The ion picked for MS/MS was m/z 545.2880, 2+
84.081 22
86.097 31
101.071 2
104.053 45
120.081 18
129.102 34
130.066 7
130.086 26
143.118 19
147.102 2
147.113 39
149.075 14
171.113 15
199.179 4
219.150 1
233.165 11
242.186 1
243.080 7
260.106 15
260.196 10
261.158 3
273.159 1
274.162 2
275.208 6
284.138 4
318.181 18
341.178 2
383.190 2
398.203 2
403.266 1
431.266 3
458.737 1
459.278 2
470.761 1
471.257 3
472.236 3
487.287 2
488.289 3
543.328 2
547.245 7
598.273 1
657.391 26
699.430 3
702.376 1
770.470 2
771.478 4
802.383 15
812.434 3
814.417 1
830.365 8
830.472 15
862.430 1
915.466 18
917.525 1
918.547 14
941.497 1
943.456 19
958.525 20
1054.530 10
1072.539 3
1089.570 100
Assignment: MQMRPWLK - 99%
Chemical formula: C49H80N14O10S2
Calculated mass: 1088.5623 Da
Intensity explained: 68%
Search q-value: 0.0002
From protein: Vitellogenin (NEMVEDRAFT_v1g205229, A7S177)
Position in protein: 987-994
Measured neutral mass: 1088.561 Da
Residues the ladder does not order: P5-W6
Peak labels: {"84.081": "K-NH3 immonium", "86.097": "L/I immonium", "101.071": "Q immonium", "104.053": "M immonium", "129.102": "y1-H2O", "130.086": "y1-NH3", "147.113": "y1", "242.186": "y2-H2O", "243.080": "b2-NH3", "260.106": "b2", "260.196": "y2", "471.257": "y7-NH3^2", "472.236": "b7^2", "543.328": "y4", "547.245": "b4", "699.430": "y5", "802.383": "a6", "830.365": "b6", "830.472": "y6", "915.466": "a7", "941.497": "y7-NH3", "943.456": "b7", "958.525": "y7", "1089.570": "p"}

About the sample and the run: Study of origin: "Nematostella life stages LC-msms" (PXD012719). Source species: Nematostella vectensis. The digest was prepared with trypsin. MS/MS acquired on Q Exactive. Fragments with a clear isotope pattern were recalculated as singly charged ions.